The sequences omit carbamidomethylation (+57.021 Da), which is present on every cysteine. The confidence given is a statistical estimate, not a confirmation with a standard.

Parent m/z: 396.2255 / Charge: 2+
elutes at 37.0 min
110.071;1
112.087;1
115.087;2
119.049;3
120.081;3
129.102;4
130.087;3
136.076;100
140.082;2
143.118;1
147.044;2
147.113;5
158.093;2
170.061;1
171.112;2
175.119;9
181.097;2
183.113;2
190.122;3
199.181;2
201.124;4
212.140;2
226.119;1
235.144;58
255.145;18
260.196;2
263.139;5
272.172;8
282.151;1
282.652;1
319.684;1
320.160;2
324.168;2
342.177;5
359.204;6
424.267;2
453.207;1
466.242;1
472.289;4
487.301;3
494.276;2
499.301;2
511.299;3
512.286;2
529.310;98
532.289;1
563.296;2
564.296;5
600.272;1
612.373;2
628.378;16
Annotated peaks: 112.087: R-NH3 immonium; 136.076: Y immonium; 143.118: internal-GL-CO; 158.093: y1-NH3; 171.112: internal-GL; 175.119: y1; 183.113: internal-LS-H2O; 201.124: internal-LS; 235.144: a2; 255.145: y2-NH3; 263.139: b2; 272.172: y2; 320.160: b3; 342.177: y3-NH3; 359.204: y3; 472.289: y4; 511.299: y5-H2O; 512.286: y5-NH3; 529.310: y5; 628.378: y6
Likeliest peptide: YVGLSPR [99%]
Chemical formula: C36H58N10O10
Calculated mass: 790.4337 Da
Mass error: +3.4 ppm
Intensity explained: 84%
Order taken from the database: none

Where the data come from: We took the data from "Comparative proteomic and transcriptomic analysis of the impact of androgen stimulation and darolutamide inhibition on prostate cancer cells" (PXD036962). Taxon: Homo sapiens. The sample: strain: VCaP; material: prostate cancer cell line. The sample was digested using trypsin. Instrument: Q Exactive Plus (fragmentation by HCD).